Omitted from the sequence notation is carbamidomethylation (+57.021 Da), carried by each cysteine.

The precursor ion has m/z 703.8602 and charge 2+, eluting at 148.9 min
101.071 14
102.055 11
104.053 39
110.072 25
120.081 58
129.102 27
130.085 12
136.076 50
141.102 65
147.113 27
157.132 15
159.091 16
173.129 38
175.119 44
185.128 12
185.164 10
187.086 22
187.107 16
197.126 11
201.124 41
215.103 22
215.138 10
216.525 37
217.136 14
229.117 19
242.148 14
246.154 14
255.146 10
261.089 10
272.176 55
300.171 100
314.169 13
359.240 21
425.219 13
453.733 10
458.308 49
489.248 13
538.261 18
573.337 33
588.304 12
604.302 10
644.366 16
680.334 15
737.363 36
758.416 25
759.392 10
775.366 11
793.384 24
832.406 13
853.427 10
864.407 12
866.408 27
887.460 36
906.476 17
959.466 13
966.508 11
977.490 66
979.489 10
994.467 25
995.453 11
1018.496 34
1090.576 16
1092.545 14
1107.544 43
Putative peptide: LWIQEGPSAFMK, probability 99%
Monoisotopic mass: 1405.7064 Da
From protein: Mitochondrial glutamate carrier 2 (SLC25A18, Q9H1K4)
Taxon: Homo sapiens
Precursor neutral mass: 1405.706 Da
Residues whose order the peaks leave open: L1-W2, P7-A9, F10-M11
Assigned peaks:
101.071 → immonium Q
102.055 → immonium E
104.053 → immonium M
120.081 → immonium F
129.102 → y1-H2O
130.085 → y1-NH3
147.113 → y1
159.091 → immonium W
272.176 → a2
300.171 → b2
425.219 → y3
680.334 → y6
737.363 → y7
866.408 → y8
994.467 → y9
1107.544 → y10

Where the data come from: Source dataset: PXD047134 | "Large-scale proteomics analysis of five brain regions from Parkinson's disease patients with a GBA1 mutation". Source organism: Homo sapiens. Proteolysis: trypsin. Mass spectrometer: Q Exactive HF. Fragmentation method: HCD.